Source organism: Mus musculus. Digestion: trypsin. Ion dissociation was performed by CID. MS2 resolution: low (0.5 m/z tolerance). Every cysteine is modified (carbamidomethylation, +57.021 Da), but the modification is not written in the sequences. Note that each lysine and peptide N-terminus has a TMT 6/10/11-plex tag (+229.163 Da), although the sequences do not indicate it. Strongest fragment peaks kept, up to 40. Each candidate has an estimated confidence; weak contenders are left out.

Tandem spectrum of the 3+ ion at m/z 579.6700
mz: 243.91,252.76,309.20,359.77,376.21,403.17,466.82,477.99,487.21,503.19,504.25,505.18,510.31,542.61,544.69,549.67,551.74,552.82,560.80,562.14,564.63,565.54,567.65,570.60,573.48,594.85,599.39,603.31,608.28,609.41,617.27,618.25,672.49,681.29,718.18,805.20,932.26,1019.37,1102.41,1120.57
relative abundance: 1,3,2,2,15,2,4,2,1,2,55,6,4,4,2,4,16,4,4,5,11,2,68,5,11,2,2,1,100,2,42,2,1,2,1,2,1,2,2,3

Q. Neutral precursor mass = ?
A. The expression (m/z − 1.00728) × 3 evaluates to 1735.988 Da.

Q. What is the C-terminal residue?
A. Lysine (K).

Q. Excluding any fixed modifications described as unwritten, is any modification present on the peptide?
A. No modification to report.

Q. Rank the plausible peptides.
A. TSWTNLSTIQK
Confidence: 0.99
Other candidates: none in contention

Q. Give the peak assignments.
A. 252.76 is y2(2+), 309.20 is y3(2+), 359.77 is y4(2+), 376.21 is y1, 466.82 is b6(2+), 504.25 is y2, 505.18 is y2 isotope, 510.31 is b7(2+), 551.74 is b8-H2O(2+), 560.80 is b8(2+), 567.65 is y8(2+), 573.48 is precursor-H2O(3+), 599.39 is y3-H2O, 608.28 is b9-H2O(2+), 617.27 is y3, 618.25 is y3 isotope, 681.29 is b10(2+), 1120.57 is b8